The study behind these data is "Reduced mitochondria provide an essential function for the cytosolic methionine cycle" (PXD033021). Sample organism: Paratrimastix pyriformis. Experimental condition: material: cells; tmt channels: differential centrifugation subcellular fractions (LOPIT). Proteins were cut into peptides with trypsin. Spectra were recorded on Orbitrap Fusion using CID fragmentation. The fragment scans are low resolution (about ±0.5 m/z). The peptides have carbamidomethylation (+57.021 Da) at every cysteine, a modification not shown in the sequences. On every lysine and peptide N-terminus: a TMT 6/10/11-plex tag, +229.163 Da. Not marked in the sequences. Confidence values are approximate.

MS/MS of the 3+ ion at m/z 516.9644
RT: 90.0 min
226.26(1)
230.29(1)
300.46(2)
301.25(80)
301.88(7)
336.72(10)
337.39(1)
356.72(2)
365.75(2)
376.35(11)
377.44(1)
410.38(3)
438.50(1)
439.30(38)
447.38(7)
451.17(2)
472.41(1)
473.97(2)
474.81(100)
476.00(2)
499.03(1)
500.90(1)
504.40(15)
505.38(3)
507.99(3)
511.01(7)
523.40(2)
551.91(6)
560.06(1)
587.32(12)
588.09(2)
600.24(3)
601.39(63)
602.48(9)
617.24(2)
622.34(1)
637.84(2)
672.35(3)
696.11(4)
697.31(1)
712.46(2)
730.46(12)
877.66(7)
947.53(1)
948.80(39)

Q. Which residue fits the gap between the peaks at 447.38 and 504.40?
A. The spacing comes out at 57.02. That corresponds to glycine (G), residue mass 57.02.

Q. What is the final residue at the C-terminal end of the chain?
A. That is lysine (K).

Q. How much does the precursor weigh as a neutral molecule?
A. Multiplying (m/z − 1.00728) by 3 gives a neutral mass of 1547.871 Da.

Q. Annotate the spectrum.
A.
376.35,y1 +K
447.38,y2 +A
504.40,y3 +G
601.39,y4 +P
301.25,y4^2+
672.35,y5 +A
336.72,y5^2+
410.38,y6^2+ +F
617.24,b4
730.46,b5 +I
365.75,b5^2+
877.66,b6 +F
439.30,b6^2+
948.80,b7 +A
474.81,b7^2+
523.40,b8^2+ +P
551.91,b9^2+ +G
587.32,b10^2+ +A
600.24,b4-17
377.44,y1 13C
505.38,y3 13C
602.48,y4 13C

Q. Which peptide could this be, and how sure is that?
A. DNASIFAPGAK
Estimated probability: 99%
Competing matches: none found

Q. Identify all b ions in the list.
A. b4, b5, b6, b7, b8, b9 and b10.